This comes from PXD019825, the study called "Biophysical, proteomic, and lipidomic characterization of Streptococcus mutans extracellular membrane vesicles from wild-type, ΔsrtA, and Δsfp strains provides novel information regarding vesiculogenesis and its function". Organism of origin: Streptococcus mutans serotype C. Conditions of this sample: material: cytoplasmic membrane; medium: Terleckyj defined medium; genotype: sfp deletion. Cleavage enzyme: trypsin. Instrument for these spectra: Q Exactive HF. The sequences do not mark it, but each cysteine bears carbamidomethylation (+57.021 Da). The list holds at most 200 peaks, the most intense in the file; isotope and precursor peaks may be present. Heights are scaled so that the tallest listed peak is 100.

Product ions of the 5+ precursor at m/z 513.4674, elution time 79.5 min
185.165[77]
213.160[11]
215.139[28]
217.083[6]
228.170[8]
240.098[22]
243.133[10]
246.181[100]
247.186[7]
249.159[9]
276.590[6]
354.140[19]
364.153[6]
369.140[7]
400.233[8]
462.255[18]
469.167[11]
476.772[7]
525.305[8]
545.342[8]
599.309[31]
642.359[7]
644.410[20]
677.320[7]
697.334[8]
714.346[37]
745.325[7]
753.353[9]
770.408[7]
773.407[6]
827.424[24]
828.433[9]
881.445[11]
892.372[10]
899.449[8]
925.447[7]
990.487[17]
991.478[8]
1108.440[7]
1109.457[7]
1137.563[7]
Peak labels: y2 +VK 246.181 | y4 +TD 462.255 | y6 +DH 714.346 | y7 +L 827.424 | y8 +Y 990.487 | y9 +F 1137.563 | y11^2+ +TD 677.320 | b2 +VI 213.160 | b5 +EQE 599.309 | y2-H2O 228.170 | a2 185.165 | int. IE-CO 215.139 | int. TD 217.083 | int. IE 243.133 | int. DHT 354.140 | int. TDF 364.153 | int. RDK 400.233 | int. DHTD 469.167 | y2 13C 247.186 | y7 13C 828.433
Suggested sequence: VIEQEIRDKVTDFYLDHTDVK
Probability correct: 0.90
Other candidates: none close
PTMs: none
Calculated monoisotopic mass: 2562.2966 Da
Error: +1.6 ppm
Share of listed intensity explained: 70%
Bond coverage: 9 of 20
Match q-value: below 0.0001
Source protein: ATP-dependent Clp protease ATP-binding subunit (IGS65_003420, A0AAX1K4C1)